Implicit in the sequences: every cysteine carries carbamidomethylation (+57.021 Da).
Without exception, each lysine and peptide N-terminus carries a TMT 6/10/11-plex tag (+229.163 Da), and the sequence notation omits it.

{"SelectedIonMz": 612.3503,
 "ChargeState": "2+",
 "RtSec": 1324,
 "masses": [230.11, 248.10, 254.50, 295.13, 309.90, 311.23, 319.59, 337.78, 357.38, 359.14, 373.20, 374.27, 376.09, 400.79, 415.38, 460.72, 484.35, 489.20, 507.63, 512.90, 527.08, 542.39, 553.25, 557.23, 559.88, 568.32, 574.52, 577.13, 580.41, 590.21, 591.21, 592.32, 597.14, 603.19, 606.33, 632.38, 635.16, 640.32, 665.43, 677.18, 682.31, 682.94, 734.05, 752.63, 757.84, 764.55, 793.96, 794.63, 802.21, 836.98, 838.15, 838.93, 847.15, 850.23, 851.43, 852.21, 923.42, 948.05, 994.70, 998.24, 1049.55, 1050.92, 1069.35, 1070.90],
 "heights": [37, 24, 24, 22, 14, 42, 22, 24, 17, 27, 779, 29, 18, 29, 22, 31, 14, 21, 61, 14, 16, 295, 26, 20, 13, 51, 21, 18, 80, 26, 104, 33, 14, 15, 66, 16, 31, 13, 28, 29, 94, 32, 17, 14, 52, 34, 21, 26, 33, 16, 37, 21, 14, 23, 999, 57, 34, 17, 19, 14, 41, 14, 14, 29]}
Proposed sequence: ALQPPDPTR (confidence 85%) / another sequence or form (confidence 15%)
Elemental formula: C51[13C]4H91N14[15N]O16
Intensity explained: 60%
Bonds covered: 4 of 8
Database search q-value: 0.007
Protein: Iron-sulfur cluster co-chaperone protein HscB (Hscb, Q8K3A0)
Residues: 62-70
Species: Mus musculus
Residues the ladder does not order: L2-Q3, P4-D6, P7-T8
Ion assignments: y3 373.20, y3 iso1 374.27, b3 542.39, y5-NH3 568.32, y6 682.31, b6 851.43, y8 923.42, b8 1049.55

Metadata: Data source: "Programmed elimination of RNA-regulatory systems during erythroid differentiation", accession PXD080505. Species listed for the study: Homo sapiens and Mus musculus. Protease for the digest: trypsin. Dissociation method: CID. Fragment tolerance: 0.5 m/z.